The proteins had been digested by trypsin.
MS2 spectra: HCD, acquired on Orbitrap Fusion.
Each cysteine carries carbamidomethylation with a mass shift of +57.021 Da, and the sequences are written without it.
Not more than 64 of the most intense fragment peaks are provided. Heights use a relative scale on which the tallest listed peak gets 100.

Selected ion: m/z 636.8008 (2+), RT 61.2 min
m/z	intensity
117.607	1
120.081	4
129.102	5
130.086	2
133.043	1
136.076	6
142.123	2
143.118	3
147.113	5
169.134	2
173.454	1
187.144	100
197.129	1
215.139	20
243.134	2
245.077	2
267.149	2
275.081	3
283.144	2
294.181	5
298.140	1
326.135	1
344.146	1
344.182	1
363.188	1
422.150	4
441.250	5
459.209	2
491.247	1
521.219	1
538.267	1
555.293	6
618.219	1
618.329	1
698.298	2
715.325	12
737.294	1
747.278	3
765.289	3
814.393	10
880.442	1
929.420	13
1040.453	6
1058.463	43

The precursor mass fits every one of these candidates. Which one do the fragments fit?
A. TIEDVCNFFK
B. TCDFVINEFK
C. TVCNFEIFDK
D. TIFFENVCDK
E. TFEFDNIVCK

(A)

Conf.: 0.99
Ions assigned:
147.11  y1
294.18  y2
441.25  y3
555.29  y4
715.33  y5
814.39  y6
929.42  y7
1058.46  y8
215.14  b2
344.18  b3
459.21  b4
129.10  y1-H2O
130.09  y1-NH3
538.27  y4-NH3
698.30  y5-NH3
1040.45  y8-H2O
521.22  y8-NH3^2
197.13  b2-H2O
187.14  a2
243.13  internal IE
245.08  internal ED
275.08  internal CN
326.14  internal EDV-H2O
344.15  internal EDV
422.15  internal CNF
120.08  F immonium
133.04  C(cam) immonium